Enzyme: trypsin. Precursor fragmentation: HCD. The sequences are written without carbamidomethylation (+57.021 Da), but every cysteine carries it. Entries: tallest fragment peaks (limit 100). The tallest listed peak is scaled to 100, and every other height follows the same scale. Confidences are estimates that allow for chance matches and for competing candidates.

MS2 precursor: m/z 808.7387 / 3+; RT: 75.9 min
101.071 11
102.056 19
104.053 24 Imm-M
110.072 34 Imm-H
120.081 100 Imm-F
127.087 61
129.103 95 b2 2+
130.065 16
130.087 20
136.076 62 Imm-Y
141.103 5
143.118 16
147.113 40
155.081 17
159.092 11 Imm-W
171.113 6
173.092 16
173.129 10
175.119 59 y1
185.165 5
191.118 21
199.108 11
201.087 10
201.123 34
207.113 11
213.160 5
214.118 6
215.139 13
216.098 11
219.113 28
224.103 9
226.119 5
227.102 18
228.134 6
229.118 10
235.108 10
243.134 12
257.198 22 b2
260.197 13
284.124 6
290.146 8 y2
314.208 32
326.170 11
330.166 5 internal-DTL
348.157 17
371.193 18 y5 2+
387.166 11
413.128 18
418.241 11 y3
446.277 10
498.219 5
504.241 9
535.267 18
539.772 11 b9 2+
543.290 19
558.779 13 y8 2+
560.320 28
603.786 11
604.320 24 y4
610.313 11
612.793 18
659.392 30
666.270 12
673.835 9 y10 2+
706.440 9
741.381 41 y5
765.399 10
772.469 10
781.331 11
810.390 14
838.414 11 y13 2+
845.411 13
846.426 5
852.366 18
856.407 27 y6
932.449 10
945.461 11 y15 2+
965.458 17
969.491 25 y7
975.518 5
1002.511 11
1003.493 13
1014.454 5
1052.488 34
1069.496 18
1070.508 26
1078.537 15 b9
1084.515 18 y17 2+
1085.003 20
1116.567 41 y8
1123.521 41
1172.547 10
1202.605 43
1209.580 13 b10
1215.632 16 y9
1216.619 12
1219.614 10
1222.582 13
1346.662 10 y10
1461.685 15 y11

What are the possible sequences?
KKYDVDTLDMVFLDHWKDR - 0.99

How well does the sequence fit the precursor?
Theory gives m/z 808.7387; the error is then 0.0 ppm.

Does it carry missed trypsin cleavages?
3, after K1, K2 and K17.

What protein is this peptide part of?
Catechol O-methyltransferase (COMT, P21964), residues 178 to 196.